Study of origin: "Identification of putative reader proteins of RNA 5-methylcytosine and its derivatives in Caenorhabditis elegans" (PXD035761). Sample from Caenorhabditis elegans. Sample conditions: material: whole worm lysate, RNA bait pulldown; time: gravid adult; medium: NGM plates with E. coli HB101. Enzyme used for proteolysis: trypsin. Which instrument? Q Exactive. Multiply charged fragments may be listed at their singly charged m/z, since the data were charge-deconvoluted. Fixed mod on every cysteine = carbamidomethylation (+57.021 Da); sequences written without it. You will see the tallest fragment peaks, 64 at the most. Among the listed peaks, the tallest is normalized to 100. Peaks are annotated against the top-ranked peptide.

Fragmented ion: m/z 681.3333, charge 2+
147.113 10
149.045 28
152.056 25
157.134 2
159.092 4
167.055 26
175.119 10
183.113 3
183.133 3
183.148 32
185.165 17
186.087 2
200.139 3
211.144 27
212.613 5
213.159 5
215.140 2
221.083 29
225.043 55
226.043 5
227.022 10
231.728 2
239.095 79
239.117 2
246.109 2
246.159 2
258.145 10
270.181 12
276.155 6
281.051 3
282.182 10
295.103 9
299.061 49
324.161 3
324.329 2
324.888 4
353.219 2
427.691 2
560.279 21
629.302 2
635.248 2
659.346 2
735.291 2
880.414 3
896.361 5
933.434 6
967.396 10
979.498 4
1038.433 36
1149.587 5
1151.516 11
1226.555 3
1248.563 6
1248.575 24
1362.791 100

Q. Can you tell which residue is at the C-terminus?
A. That is lysine (K).

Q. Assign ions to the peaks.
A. y(1) at 147.113, y(2) at 276.155, y(5) at 635.248, y(7) at 896.361, y(8) at 967.396, y(9) at 1038.433, y(10) at 1151.516, y(11) at 1248.575, b(2) at 211.144, y(2)-H2O at 258.145, a(2) at 183.148, internal PLA at 282.182, internal PLAA at 353.219

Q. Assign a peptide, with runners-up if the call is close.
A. IPLAANFEDDEK 99%

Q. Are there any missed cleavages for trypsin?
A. The peptide contains none.